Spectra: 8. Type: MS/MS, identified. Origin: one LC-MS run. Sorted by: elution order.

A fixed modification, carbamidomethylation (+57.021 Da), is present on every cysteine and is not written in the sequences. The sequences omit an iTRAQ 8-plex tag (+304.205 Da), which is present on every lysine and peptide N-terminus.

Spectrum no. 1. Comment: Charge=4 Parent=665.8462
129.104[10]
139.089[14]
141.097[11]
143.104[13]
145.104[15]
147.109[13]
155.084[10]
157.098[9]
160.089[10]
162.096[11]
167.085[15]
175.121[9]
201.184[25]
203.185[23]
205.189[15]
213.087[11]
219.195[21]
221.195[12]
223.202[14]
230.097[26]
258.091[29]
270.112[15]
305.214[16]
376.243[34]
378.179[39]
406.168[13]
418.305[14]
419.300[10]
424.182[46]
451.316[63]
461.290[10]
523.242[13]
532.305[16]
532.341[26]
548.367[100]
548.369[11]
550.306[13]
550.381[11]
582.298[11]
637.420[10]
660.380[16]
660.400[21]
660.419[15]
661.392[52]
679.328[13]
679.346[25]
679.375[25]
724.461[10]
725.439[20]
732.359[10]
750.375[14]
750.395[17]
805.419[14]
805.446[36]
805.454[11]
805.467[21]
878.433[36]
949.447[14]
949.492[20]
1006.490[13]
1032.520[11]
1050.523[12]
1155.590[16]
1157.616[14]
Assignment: ASSEAQATPGGPDVPSVPCPK
P(correct): 90%
Formula: C100[13C]14H186N30[15N]2O38S | Precursor error: -6.8 ppm | Intensity explained: 23% | Backbone bonds with an ion: 10 of 20
Fragment matches:
451.32: y1 +K
548.37: y2 +P
805.45: y4 +PC
376.24: b1 +A
550.31: b3 +SS
679.35: b4 +E
750.40: b5 +A
878.43: b6 +Q
949.49: b7 +A
1050.52: b8 +T
532.31: b3-H2O
1032.52: b8-H2O
305.21: tag ion

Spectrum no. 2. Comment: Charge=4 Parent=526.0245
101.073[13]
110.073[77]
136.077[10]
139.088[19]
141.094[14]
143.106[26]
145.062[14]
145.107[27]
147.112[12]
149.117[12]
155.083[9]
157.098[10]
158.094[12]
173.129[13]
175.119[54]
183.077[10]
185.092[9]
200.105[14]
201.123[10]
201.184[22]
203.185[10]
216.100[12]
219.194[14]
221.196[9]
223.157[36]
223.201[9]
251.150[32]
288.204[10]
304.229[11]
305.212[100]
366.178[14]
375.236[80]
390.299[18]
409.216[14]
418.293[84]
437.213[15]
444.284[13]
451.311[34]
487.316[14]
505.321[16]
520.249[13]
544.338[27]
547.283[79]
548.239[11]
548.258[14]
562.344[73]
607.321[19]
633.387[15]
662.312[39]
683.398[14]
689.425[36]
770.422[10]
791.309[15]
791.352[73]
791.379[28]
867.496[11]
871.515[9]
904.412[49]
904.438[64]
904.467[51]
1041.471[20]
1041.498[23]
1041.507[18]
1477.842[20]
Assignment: LSGAQADLHIEDGDSIR
P(correct): 99%
Formula: C81[13C]7H145N26[15N]O32 | Precursor error: -3.1 ppm | Intensity explained: 57% | Backbone bonds with an ion: 10 of 16
Fragment matches:
175.12: y1 +R
288.20: y2 +I
375.24: y3 +S
547.28: y5 +GD
662.31: y6 +D
791.35: y7 +E
904.44: y8 +I
1041.50: y9 +H
418.29: b1 +L
633.39: b4 +SGA
158.09: y1-NH3
487.32: b2-H2O
544.34: b3-H2O
390.30: a1
145.06: internal SG
173.13: internal SI-CO
200.11: internal AQ
201.12: internal SI
216.10: internal SGA
223.16: internal LH-CO
251.15: internal LH
366.18: internal DLH
437.21: internal ADLH
101.07: Imm-Q
110.07: Imm-H
305.21: tag ion

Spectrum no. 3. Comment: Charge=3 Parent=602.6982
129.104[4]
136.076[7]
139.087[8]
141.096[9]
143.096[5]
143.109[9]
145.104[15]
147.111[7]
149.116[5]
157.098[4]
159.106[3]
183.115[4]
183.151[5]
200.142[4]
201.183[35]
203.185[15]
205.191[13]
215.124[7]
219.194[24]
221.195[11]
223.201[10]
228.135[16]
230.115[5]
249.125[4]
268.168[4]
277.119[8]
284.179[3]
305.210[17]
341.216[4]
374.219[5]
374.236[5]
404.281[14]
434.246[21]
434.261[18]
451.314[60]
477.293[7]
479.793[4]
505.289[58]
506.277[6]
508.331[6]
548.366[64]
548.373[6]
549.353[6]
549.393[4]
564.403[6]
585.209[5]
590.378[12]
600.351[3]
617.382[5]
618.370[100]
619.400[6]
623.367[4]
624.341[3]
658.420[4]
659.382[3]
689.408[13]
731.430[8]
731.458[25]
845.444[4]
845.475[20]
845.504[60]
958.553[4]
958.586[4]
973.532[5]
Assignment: EAIINLATQPK
P(correct): 99%
Formula: C67[13C]14H140N20[15N]2O23 | Precursor error: -8.0 ppm | Intensity explained: 47% | Backbone bonds with an ion: 8 of 10
Fragment matches:
451.31: y1 +K
548.37: y2 +P
434.26: b1 +E
505.29: b2 +A
618.37: b3 +I
731.46: b4 +I
845.50: b5 +N
958.59: b6 +L
658.42: y3-H2O
477.29: a2
590.38: a3
228.14: internal IN
230.12: internal TQ
341.22: internal IIN
305.21: tag ion

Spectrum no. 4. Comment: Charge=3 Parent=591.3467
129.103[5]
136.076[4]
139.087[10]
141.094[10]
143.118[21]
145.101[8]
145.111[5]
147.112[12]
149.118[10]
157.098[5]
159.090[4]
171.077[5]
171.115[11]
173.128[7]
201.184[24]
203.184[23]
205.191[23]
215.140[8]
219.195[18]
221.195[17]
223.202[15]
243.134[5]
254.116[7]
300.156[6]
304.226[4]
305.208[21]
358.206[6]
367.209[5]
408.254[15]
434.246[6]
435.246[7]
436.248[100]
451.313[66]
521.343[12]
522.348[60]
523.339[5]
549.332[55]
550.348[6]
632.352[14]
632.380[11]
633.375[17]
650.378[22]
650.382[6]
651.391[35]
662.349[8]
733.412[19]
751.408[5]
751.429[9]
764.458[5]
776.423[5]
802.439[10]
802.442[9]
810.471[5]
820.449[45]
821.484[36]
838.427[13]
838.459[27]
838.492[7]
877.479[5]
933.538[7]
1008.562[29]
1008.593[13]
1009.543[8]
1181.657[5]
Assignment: MITTSIGLEAK
P(correct): 99%
Formula: C64[13C]14H138N18[15N]2O23S | Precursor error: -10.8 ppm | Intensity explained: 56% | Backbone bonds with an ion: 10 of 10
Fragment matches:
451.31: y1 +K
522.35: y2 +A
651.39: y3 +E
821.48: y5 +GL
436.25: b1 +M
549.33: b2 +I
650.38: b3 +T
751.43: b4 +T
838.46: b5 +S
1008.56: b7 +IG
633.38: y3-H2O
733.41: b4-H2O
820.45: b5-H2O
933.54: b6-H2O
408.25: a1
521.34: a2
305.21: tag ion

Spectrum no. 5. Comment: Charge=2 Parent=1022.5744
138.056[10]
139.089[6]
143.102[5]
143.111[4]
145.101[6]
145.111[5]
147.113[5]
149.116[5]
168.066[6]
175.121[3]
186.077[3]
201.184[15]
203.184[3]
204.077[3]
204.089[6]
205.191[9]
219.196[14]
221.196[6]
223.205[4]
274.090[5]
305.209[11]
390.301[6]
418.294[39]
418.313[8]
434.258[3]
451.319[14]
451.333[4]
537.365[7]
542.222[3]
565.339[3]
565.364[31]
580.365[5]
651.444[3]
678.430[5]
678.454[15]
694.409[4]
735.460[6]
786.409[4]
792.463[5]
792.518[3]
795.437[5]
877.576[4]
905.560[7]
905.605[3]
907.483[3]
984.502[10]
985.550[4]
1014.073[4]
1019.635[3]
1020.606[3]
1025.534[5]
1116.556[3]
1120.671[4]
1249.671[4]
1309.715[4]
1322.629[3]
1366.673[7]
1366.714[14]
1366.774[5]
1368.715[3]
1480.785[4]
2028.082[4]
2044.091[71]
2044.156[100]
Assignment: LFIGGLNTETNEK
P(correct): 99%
Formula: C77[13C]14H150N22[15N]2O28 | Precursor error: -5.8 ppm | Intensity explained: 48% | Backbone bonds with an ion: 11 of 12
Fragment matches:
451.32: y1 +K
580.37: y2 +E
694.41: y3 +N
795.44: y4 +T
1025.53: y6 +TE
1309.72: y9 +GLN
1366.71: y10 +G
418.29: b1 +L
565.36: b2 +F
678.45: b3 +I
735.46: b4 +G
905.56: b6 +GL
1019.64: b7 +N
1120.67: b8 +T
907.48: y5-NH3
390.30: a1
537.37: a2
1014.07: prec-NH3^2
2044.16: prec

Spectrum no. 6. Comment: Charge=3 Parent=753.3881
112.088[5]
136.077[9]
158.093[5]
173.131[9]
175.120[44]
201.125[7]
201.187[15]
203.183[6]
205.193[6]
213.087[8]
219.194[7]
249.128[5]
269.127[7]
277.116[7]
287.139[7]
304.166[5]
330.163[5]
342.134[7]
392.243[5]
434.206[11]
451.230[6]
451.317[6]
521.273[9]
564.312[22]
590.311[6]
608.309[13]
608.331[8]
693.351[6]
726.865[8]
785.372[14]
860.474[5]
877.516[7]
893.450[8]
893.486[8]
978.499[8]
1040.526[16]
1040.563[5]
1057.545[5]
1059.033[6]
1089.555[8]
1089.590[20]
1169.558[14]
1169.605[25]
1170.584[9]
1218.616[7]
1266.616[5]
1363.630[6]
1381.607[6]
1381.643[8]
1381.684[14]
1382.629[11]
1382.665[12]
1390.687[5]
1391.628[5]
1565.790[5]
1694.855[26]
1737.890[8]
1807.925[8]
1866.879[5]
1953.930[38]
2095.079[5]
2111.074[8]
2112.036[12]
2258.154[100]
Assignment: SESIRPDEFSLEIFER
P(correct): 99%
Formula: C93[13C]7H156N25[15N]O33 | Precursor error: -4.8 ppm | Intensity explained: 60% | Backbone bonds with an ion: 13 of 15
Fragment matches:
175.12: y1 +R
304.17: y2 +E
451.23: y3 +F
564.31: y4 +I
693.35: y5 +E
893.49: y7 +SL
1040.53: y8 +F
1169.61: y9 +E
1381.68: y11 +PD
1737.89: y14 +SIR
392.24: b1 +S
608.31: b3 +ES
877.52: b5 +IR
1089.59: b7 +PD
1218.62: b8 +E
726.87: b10^2 +FS
1565.79: b11 +L
1694.86: b12 +E
1807.93: b13 +I
158.09: y1-NH3
287.14: y2-NH3
434.21: y3-NH3
1266.62: y10-H2O
1363.63: y11-H2O
590.31: b3-H2O
860.47: b5-NH3
2258.15: prec
201.13: internal SI
213.09: internal PD
277.12: internal EF
330.16: internal ESI
112.09: Imm-R-NH3

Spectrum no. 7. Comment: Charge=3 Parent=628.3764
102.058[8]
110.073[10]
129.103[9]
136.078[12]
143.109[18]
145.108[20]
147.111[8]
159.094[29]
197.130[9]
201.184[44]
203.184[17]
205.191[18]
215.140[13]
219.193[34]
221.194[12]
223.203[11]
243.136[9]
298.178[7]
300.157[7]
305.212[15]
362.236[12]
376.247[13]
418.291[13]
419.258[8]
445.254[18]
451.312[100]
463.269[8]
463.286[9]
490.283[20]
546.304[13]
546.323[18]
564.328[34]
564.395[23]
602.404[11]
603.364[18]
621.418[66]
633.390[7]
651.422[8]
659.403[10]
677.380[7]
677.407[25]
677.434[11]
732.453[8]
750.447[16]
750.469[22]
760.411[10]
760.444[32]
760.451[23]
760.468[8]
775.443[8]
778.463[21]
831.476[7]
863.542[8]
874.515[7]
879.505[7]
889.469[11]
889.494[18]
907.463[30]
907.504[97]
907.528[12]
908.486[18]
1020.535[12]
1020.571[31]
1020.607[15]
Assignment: GTTLTEILEGLK
P(correct): 99%
Formula: C70[13C]14H147N19[15N]2O26 | Precursor error: -8.6 ppm | Intensity explained: 47% | Backbone bonds with an ion: 11 of 11
Fragment matches:
451.31: y1 +K
564.40: y2 +L
621.42: y3 +G
750.47: y4 +E
863.54: y5 +L
362.24: b1 +G
463.29: b2 +T
564.33: b3 +T
677.41: b4 +L
778.46: b5 +T
907.50: b6 +E
1020.57: b7 +I
732.45: y4-H2O
546.32: b3-H2O
659.40: b4-H2O
760.45: b5-H2O
889.49: b6-H2O
879.51: a6
215.14: internal TL
305.21: tag ion

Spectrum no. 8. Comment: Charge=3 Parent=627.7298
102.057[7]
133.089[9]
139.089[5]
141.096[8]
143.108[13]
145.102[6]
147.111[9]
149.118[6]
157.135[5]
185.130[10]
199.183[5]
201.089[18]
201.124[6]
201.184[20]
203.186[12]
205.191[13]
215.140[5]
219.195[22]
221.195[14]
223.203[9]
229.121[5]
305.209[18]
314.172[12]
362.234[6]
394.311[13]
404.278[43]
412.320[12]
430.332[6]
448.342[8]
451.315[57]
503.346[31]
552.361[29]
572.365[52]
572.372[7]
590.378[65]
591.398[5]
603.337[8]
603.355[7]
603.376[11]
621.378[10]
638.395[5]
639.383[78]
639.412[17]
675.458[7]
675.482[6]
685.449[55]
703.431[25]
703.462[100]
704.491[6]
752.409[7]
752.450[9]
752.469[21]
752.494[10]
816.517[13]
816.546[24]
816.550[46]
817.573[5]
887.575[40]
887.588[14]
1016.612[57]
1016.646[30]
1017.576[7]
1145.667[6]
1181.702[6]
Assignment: VVSIIAELLSTK
P(correct): 99%
Formula: C72[13C]14H153N19[15N]2O24 | Precursor error: -7.0 ppm | Intensity explained: 53% | Backbone bonds with an ion: 11 of 11
Fragment matches:
451.32: y1 +K
552.36: y2 +T
639.38: y3 +S
752.47: y4 +L
404.28: b1 +V
503.35: b2 +V
590.38: b3 +S
703.46: b4 +I
816.55: b5 +I
887.59: b6 +A
1016.61: b7 +E
621.38: y3-H2O
572.37: b3-H2O
685.45: b4-H2O
305.21: tag ion

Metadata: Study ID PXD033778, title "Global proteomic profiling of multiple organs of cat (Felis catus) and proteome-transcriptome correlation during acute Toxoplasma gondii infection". The sample material stems from Felis catus. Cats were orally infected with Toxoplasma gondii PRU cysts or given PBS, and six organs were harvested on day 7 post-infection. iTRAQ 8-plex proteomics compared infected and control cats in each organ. Sample conditions: time: 7 days post-infection. Proteins were digested with trypsin. Recorded on TripleTOF 5600.